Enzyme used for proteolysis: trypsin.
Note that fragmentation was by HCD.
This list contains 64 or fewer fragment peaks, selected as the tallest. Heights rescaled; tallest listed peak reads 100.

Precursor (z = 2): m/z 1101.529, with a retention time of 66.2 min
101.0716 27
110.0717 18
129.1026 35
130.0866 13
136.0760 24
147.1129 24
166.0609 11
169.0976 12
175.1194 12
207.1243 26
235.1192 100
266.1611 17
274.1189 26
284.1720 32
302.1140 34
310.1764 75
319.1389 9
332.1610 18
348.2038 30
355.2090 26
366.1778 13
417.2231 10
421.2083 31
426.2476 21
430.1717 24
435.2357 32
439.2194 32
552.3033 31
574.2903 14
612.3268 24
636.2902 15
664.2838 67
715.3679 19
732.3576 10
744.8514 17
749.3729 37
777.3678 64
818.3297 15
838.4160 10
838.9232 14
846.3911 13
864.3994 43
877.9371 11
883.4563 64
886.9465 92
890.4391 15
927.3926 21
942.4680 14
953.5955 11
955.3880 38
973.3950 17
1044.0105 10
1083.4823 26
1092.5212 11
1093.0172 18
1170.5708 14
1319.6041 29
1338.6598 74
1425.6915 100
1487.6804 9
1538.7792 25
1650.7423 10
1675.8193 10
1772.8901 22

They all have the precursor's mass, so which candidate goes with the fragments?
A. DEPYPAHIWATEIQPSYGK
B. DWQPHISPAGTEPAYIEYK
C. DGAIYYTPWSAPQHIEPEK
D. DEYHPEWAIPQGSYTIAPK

Chosen: B (DWQPHISPAGTEPAYIEYK). b and y ion matches: 2 for A, 23 for B, 2 for C and 2 for D.

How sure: very strong
Annotation: 147.1129 -> y1 | 310.1764 -> y2 | 439.2194 -> y3 | 552.3033 -> y4 | 715.3679 -> y5 | 883.4563 -> y7 | 1170.5708 -> y10 | 1338.6598 -> y12 | 1425.6915 -> y13 | 1538.7792 -> y14 | 1675.8193 -> y15 | 838.4160 -> y15²⁺ | 1772.8901 -> y16 | 886.9465 -> y16²⁺ | 1044.0105 -> y18²⁺ | 302.1140 -> b2 | 430.1717 -> b3 | 664.2838 -> b5 | 777.3678 -> b6 | 864.3994 -> b7 | 1319.6041 -> b12 | 1487.6804 -> b14 | 1650.7423 -> b15 | 129.1026 -> y1-H2O | 130.0866 -> y1-NH3 | 421.2083 -> y3-H2O | 877.9371 -> y16-H2O²⁺ | 942.4680 -> y17-NH3²⁺ | 846.3911 -> b7-H2O | 274.1189 -> a2 | 636.2902 -> a5 | 749.3729 -> a6 | 1092.5212 -> p-H2O²⁺ | 1093.0172 -> p-NH3²⁺ | 169.0976 -> int(PA) | 207.1243 -> int(PH-CO) | 235.1192 -> int(PH) | 332.1610 -> int(PAY) | 348.2038 -> int(PHI) | 435.2357 -> int(PHIS) | 574.2903 -> int(PAYIE) | 101.0716 -> immonium Q | 110.0717 -> immonium H | 136.0760 -> immonium Y | 838.9232 -> y15²⁺ 13C